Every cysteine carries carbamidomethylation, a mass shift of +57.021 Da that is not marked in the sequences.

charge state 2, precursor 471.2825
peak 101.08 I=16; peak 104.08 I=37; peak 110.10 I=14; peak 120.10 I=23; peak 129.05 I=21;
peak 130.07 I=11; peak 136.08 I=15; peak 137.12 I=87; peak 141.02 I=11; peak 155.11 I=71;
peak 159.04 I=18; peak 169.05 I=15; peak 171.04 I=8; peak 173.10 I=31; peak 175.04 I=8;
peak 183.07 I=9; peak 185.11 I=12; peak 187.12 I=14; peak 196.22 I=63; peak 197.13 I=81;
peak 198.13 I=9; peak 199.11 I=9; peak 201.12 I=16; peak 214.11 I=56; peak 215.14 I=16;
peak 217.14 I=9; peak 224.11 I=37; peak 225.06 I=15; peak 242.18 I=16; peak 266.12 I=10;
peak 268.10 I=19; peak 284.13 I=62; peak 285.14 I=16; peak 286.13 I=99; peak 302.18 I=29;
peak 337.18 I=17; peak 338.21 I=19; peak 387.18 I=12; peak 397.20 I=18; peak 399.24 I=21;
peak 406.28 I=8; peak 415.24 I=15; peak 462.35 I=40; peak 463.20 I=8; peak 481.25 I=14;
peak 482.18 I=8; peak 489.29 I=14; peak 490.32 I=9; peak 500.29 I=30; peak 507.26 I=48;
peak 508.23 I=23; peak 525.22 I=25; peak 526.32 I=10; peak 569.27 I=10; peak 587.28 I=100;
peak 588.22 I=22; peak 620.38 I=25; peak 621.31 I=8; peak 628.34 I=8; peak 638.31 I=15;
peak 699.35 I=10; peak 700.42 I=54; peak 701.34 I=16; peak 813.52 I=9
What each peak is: 155.11 -> y1 +K[Label:13C(6)15N(2)]; 286.13 -> y2 +M; 399.24 -> y3 +I; 500.29 -> y4 +T; 587.28 -> y5 +S; 700.42 -> y6 +L; 813.52 -> y7 +L; 242.18 -> b2 +QL; 137.12 -> y1-H2O; 268.10 -> y2-H2O; 569.27 -> y5-H2O; 224.11 -> b2-H2O; 337.18 -> b3-H2O; 338.21 -> b3-NH3; 525.22 -> b5-H2O; 638.31 -> b6-H2O; 101.08 -> a1; 214.11 -> a2; 628.34 -> a6; 462.35 -> precursor-H2O++; 104.08 -> immonium M; 588.22 -> y5 isotope; 701.34 -> y6 isotope
Proposed peptides: {"QLLSTIMK[Label:13C(6)15N(2)]": 0.99}
PTMs: a heavy SILAC label on K8; Calculated mass: 940.5507 Da; Error: -0.3 ppm; Share of listed intensity explained: 52%; Source protein: Nucleolar protein 11 (NOL11, Q9H8H0); Position in protein: 400-407; Organism: Homo sapiens; Neutral mass: 940.550 Da

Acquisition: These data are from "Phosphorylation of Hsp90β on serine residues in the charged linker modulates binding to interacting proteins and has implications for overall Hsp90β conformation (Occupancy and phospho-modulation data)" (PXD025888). Sample origin: Homo sapiens. Acquisition was done on Orbitrap Fusion. Fragment tolerance: 0.5 m/z.